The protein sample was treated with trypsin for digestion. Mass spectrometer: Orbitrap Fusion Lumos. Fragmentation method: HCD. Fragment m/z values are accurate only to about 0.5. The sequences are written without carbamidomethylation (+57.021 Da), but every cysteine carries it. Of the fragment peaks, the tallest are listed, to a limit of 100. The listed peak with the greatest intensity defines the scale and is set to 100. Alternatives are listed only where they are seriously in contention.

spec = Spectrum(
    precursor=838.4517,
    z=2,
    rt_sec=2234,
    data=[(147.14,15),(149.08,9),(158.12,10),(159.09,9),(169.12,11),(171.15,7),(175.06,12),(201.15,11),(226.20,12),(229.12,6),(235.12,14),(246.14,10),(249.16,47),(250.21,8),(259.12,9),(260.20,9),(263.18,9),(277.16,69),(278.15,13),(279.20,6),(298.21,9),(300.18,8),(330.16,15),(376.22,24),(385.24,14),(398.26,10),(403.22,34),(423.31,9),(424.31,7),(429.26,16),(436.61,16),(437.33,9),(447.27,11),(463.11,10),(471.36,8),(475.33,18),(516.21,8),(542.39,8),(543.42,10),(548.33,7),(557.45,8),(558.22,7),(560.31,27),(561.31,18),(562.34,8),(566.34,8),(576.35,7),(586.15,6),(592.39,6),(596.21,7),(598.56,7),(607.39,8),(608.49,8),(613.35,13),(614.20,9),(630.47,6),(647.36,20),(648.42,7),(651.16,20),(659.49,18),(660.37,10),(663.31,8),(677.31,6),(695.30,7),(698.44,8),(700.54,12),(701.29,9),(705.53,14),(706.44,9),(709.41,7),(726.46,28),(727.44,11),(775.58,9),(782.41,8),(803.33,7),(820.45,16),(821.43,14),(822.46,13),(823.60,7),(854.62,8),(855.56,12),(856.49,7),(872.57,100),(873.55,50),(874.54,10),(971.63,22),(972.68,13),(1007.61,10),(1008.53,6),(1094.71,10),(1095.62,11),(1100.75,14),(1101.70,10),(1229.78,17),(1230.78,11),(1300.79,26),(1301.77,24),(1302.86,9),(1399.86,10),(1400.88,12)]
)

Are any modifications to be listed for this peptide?
Nope.

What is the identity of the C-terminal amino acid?
Lysine, symbol K.

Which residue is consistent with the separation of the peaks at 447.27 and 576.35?
The match is glutamate (E): gap 129.08, residue mass 129.04.

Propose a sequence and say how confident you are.
* LYVAEEVPKGDTNIK: high

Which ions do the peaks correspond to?
y1 147.14
a2 249.16
b2-H2O 259.12
b2 277.16
b3 376.22
b4-H2O 429.26
b4 447.27
y4 475.33
a5 548.33
b5 576.35
y6-NH3 630.47
y6 647.36
y6 M+1 648.42
y12^2+ 651.16
a6 677.31
b6 705.53
y7 775.58
y8-H2O 854.62
y8-NH3 855.56
y8-NH3 M+1 856.49
y8 872.57
y8 M+1 873.55
y9 971.63
y9 M+1 972.68
y10 1100.75
y10 M+1 1101.70
y11 1229.78
y11 M+1 1230.78
y12 1300.79
y12 M+1 1301.77
y13 1399.86

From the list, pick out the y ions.
y1, y4, y6, y7, y8, y9, y10, y11, y12 and y13.

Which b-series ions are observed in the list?
b2, b3, b4, b5 and b6.

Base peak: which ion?
The peak at m/z 872.57 is assigned to y8, which represents the last 8 residues (PKGDTNIK), charge 1+.

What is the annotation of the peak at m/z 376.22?
It is b3 at m/z 376.22: the first 3 residues (LYV), charge 1+.